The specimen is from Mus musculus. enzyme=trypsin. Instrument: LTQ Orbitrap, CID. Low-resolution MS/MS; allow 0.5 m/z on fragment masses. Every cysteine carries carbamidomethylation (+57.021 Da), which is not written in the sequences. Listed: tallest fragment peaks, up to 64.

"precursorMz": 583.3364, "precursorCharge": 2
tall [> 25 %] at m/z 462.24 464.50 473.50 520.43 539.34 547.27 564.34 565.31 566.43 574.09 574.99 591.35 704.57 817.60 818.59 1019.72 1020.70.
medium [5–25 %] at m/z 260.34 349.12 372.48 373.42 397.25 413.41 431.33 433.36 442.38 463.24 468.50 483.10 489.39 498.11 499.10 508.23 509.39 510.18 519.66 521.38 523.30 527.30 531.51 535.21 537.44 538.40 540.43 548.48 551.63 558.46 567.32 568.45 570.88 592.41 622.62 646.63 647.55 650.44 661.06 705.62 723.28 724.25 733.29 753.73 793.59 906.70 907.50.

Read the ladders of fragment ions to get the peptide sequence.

The precursor is at m/z 583.3364, its charge is 2+, and its neutral mass is 1164.658 Da.

y ladder, starting at 19.018 for water plus a proton, read from the C-terminus:
y2 260.34: +241.32 = a gap consistent with K/Q + L/I
y3 373.42: +113.08 = L/I
y4 520.43: +147.01 = a gap consistent with F, or M(+15.99)
y5 591.35: +70.92 = A
y6 704.57: +113.22 = L/I
y7 817.60: +113.03 = L/I
Step from the last y ion to MH+: 348.07 = a gap, left open

b ladder, starting at 1.007 for a proton, read from the N-terminus:
b ion 349.12: +348.11 = a gap, left open
b ion 462.24: +113.12 = L/I
b ion 646.63: +184.39 = a gap consistent with A + L/I, or P + S
b ion 793.59: +146.96 = a gap consistent with F, or M(+15.99)
b ion 906.70: +113.11 = L/I
b ion 1019.72: +113.02 = L/I
Subtracting water and the last b ion from MH+: 127.93 = K/Q

Combined: [348.11 Da]LLA[146.96 Da]LL(K/Q). These steps give only the mass of each gap. L is written for L/I.

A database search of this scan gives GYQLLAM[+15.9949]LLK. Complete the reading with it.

348.11 Da is GYQ, whose residues add up to 348.143.
146.96 Da is M[+15.9949], whose residues add up to 147.035.
The whole peptide comes to 1164.658 Da, against 1164.658 measured.

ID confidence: 0.99
Peak labels: 260.34 y2; 373.42 y3; 520.43 y4; 591.35 y5; 704.57 y6; 817.60 y7; 473.50 y8++; 349.12 b3; 462.24 b4; 646.63 b6; 793.59 b7; 906.70 b8; 1019.72 b9; 558.46 b5-NH3; 574.09 prec-H2O++; 463.24 b4 isotope; 521.38 y4 isotope; 592.41 y5 isotope; 705.62 y6 isotope; 818.59 y7 isotope; 1020.70 b9 isotope